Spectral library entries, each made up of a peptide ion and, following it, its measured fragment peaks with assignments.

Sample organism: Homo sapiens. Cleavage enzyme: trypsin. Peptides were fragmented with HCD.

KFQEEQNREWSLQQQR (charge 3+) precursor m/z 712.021
<peaks>
1003.481; 684 y15 2+
929.945; 611 y14 2+
921.434; 254 y14-NH3 2+
906.424; 95
868.370; 493
865.914; 264 y13 2+
801.895; 178 y12 2+ isotope
801.395; 159 y12 2+
785.357; 87
784.369; 123
759.411; 100 y6
736.869; 110 y11 2+
706.345; 415 p-NH3 3+
679.289; 217
674.829; 91
666.554; 137
666.304; 146
650.832; 88
623.855; 87
612.818; 209
588.775; 236
588.524; 244
559.291; 92 y4
543.600; 443
539.806; 89
534.518; 999
534.268; 906
513.577; 94
487.591; 130
445.754; 334
445.123; 106
442.747; 152
429.742; 121
371.102; 190
355.071; 114
276.171; 93 b2
253.142; 101
231.150; 93
175.120; 83 y1
129.103; 636
</peaks>
Reliability: confident

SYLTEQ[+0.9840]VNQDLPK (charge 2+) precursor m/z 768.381
<peaks>
1172.578; 179 y10
1071.524; 214 y9
1034.492; 52
942.486; 157 y8
864.392; 54
813.443; 103 y7
714.378; 188 y6
586.247; 54
472.275; 76 y4
471.221; 66 internal Q[+0.9840]VNQ
457.205; 47 internal VNQD
447.223; 63 b4-H2O
412.180; 65
364.186; 121 b3
360.138; 59 internal TEQ[+0.9840]
358.135; 152 internal NQD
357.249; 93 y3
357.176; 45 internal QDL
343.162; 112 internal Q[+0.9840]VN
326.170; 51 internal DLP
280.111; 62
251.102; 603 b2
244.165; 486 y2
243.108; 87 internal NQ
237.122; 53
231.097; 73 internal TE
230.077; 308
223.107; 999 a2
215.139; 89 internal LT
201.123; 48
197.128; 58 internal LT-H2O
187.144; 109 internal LT-CO
183.111; 46
173.128; 55
166.760; 45
147.113; 104 y1
136.075; 134 Y immonium
129.102; 118 y1-H2O
120.081; 76
110.071; 177
</peaks>
Reliability: confident

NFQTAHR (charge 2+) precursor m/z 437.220
<peaks>
769.373; 482
759.389; 116 y6
744.425; 111
622.306; 83
612.321; 999 y5
595.294; 334 y5-NH3
594.310; 184 y5-H2O
577.284; 80
484.262; 999 y4
467.235; 80 y4-NH3
420.188; 91
390.177; 77 b3
385.190; 69
383.214; 300 y3
376.185; 102
371.192; 76 y6-H2O 2+
366.189; 70 y3-NH3
362.679; 100
356.124; 94
312.178; 205 y2
298.151; 176 y5-NH3 2+
297.659; 144 y5-H2O 2+
295.151; 100 y2-NH3
289.145; 94
273.119; 111
262.119; 130 b2
261.156; 88
245.092; 86 b2-NH3
235.108; 64
234.124; 859 a2
217.097; 238
175.119; 918 y1
175.087; 186
165.102; 81
158.092; 86 y1-NH3
147.113; 74
130.065; 123
129.102; 308
120.081; 661 F immonium
110.071; 72 H immonium
</peaks>
Reliability: fairly confident

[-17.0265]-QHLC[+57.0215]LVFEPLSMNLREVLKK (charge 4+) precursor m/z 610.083
<peaks>
1282.720; 84
1281.726; 81
1217.703; 102 y10
1153.635; 171
1071.599; 110
1040.559; 69
943.507; 75
881.433; 131 b7
852.979; 194 y14 2+ isotope
852.480; 163 y14 2+
836.997; 213
801.973; 117
801.482; 160
779.444; 90 y13 2+ isotope
778.948; 74 y13 2+
769.940; 96 y13-H2O 2+
744.457; 71
734.365; 564 b6
714.424; 999 y12 2+
706.368; 125 a6
687.915; 219
665.899; 166 y11 2+
650.879; 77
650.379; 63
641.373; 93
635.297; 654 b5
631.373; 164
607.303; 126 a5
544.288; 202
522.212; 519 b4
494.220; 99 a4
476.618; 230 y12 3+
431.203; 136
362.182; 148 b3
355.070; 92
277.118; 162 internal FE
275.207; 73 y2
249.123; 79 internal FE-CO
249.098; 92 b2
183.149; 136
</peaks>
Reliability: confident